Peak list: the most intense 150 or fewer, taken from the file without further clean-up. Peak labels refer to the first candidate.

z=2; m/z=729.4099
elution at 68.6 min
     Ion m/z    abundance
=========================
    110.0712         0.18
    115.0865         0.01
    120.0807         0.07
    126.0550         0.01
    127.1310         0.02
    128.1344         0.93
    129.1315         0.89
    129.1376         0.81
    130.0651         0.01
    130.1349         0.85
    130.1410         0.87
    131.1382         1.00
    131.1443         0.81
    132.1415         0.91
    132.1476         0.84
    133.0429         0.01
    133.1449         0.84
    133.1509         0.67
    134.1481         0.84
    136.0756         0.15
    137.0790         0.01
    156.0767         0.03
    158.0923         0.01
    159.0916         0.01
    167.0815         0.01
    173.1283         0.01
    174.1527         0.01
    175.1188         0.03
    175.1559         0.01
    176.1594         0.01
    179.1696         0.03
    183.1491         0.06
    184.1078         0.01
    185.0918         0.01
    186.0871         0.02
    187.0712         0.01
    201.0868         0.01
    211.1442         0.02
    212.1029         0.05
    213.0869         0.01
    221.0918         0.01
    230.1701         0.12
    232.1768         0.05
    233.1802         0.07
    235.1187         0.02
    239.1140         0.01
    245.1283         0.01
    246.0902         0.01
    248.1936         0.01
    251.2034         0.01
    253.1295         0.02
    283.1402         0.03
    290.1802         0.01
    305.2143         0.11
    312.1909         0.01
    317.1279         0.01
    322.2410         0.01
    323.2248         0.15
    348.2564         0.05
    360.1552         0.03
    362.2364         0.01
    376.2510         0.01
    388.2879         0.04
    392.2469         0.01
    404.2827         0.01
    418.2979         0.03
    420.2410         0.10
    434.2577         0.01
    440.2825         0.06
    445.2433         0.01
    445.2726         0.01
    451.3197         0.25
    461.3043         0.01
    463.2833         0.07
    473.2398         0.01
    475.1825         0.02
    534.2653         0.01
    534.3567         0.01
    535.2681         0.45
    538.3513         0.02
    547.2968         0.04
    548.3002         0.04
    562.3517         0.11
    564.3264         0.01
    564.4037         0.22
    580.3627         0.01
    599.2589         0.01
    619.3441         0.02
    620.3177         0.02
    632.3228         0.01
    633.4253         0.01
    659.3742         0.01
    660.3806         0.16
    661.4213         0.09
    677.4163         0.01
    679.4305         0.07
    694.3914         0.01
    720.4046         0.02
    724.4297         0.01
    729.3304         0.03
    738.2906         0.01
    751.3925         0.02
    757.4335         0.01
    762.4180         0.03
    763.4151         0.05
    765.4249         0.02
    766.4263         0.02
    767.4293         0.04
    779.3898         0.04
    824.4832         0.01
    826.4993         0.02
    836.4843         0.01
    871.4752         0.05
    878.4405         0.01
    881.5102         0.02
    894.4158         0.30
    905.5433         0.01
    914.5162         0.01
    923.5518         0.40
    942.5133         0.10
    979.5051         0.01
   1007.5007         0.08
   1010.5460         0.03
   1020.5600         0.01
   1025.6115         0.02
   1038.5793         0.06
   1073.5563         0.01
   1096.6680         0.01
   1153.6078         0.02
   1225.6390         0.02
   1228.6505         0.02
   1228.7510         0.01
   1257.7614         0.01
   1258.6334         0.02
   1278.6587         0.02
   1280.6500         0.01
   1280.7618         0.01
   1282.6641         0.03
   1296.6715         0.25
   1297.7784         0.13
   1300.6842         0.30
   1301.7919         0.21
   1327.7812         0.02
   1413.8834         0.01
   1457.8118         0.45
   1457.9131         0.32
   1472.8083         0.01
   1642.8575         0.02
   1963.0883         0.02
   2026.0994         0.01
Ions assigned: imm F = 120.0807, reporter ion = 127.1310, reporter ion = 128.1344, reporter ion = 129.1315, reporter ion = 129.1376, reporter ion = 130.1349, reporter ion = 130.1410, reporter ion = 131.1382, reporter ion = 131.1443, reporter ion = 132.1415, reporter ion = 132.1476, reporter ion = 133.1449, reporter ion = 133.1509, reporter ion = 134.1481, tag ion = 305.2143, internal DPF = 360.1552, a1 = 392.2469, b1 = 420.2410, y1 = 451.3197, internal PFDI = 473.2398, internal DPFD = 475.1825, b2 = 535.2681, y2 = 564.4037, b3 = 632.3228, y3-H2O = 661.4213, y3 = 679.4305, precursor-H2O(2+) = 720.4046, a4 = 751.3925, b4 = 779.3898, y4 = 826.4993, b5 = 894.4158, y5-H2O = 905.5433, y5 = 923.5518, a6 = 979.5051, b6 = 1007.5007, y6-H2O = 1020.5600, y6 = 1038.5793, precursor = 1457.8118
Peptide: [+304.2071]-DDPFDIK[+304.2071] (very strong, 99%)
Modified residues: a TMTpro tag on the N-terminus and a TMTpro tag on K7
Calculated monoisotopic mass: 1456.8059 Da
Precursor error: -0.4 ppm
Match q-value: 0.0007
Residues whose order the peaks leave open: none

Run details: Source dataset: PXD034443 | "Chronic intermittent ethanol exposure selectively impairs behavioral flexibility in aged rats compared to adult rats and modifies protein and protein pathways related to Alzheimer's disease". Sample origin: Rattus norvegicus. Digestion was done with trypsin. Spectra from Q Exactive HF.